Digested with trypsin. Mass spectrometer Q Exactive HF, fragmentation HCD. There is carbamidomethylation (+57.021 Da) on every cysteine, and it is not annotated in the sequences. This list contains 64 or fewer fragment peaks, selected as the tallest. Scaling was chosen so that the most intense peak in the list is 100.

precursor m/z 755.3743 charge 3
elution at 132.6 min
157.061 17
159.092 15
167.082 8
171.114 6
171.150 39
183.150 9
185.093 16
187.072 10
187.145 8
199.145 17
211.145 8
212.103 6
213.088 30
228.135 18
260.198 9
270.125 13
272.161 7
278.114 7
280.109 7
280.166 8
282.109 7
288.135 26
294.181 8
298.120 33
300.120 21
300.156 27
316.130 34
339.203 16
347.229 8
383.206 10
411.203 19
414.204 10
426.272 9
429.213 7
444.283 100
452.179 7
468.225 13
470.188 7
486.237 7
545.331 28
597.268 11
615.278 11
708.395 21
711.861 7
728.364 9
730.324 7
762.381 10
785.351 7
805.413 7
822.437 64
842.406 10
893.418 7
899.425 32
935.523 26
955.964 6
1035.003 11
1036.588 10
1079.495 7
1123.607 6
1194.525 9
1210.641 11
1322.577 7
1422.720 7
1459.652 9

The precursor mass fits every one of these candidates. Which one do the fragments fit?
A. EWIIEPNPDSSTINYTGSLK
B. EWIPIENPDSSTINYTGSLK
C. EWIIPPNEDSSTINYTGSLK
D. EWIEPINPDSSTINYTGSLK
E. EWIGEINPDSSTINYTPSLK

E, i.e. EWIGEINPDSSTINYTPSLK. Counting the matched b and y ions gives 4 for A, 4 for B, 4 for C, 5 for D and 17 for E.

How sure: high, 99%
Assignments:
m/z 260.198: y2
m/z 347.229: y3
m/z 444.283: y4
m/z 545.331: y5
m/z 708.395: y6
m/z 822.437: y7
m/z 935.523: y8
m/z 1123.607: y10
m/z 1210.641: y11
m/z 1422.720: y13
m/z 711.861: y13++
m/z 316.130: b2
m/z 429.213: b3
m/z 486.237: b4
m/z 615.278: b5
m/z 728.364: b6
m/z 842.406: b7
m/z 426.272: y4-H2O
m/z 805.413: y7-NH3
m/z 298.120: b2-H2O
m/z 411.203: b3-H2O
m/z 468.225: b4-H2O
m/z 597.268: b5-H2O
m/z 288.135: a2
m/z 167.082: PS-H2O internal
m/z 171.114: IG internal
m/z 185.093: PS internal
m/z 187.072: GE internal
m/z 212.103: NP internal
m/z 213.088: PD internal
m/z 228.135: IN internal
m/z 278.114: NY internal
m/z 282.109: PDS-H2O internal
m/z 300.120: PDS internal
m/z 300.156: IGE internal
m/z 159.092: W immonium